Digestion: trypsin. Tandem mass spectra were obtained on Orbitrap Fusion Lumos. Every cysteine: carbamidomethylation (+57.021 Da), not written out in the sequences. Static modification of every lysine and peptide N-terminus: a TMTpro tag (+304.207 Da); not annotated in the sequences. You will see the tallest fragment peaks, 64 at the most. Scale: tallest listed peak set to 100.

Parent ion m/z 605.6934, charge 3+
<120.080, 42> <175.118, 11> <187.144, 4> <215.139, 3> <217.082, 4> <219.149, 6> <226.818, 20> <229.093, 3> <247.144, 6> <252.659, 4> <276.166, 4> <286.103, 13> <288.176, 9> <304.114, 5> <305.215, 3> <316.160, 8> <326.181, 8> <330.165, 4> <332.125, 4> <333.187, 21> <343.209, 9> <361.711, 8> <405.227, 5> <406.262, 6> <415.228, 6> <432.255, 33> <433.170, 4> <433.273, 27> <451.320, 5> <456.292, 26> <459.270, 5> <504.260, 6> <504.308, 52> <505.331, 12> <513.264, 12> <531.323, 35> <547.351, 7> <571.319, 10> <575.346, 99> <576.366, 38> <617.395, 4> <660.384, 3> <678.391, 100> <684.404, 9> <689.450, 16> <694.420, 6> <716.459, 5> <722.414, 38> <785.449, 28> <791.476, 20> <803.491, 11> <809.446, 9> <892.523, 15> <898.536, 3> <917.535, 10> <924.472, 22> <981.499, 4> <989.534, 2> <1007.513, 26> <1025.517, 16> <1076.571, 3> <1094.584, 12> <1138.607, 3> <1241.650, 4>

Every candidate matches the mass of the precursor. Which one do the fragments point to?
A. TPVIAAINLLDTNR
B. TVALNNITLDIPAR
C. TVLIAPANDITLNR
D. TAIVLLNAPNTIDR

Best fit: B

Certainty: 99%
Peak labels:
- 175.12: y1
- 305.22: cleaved tag
- 326.18: y3-17
- 330.17: int(TLD)
- 343.21: y3
- 406.26: b1
- 456.29: y4
- 505.33: b2
- 571.32: y5
- 576.37: b3
- 684.40: y6
- 689.45: b4
- 785.45: y7
- 803.49: b5
- 898.54: y8
- 917.54: b6
Probable co-eluting peptide: QAAFSDTIFVVGTR (3+, m/z 606.00): y2 276.17, y3 333.19, y4 432.26, b2 504.31, y5 531.32, b3 575.35, y6 678.39, b4 722.41, y7 791.48, b5 809.45, y8 892.52, b6 924.47, b7 1025.52, y10 1094.58, b8 1138.61, y11 1241.65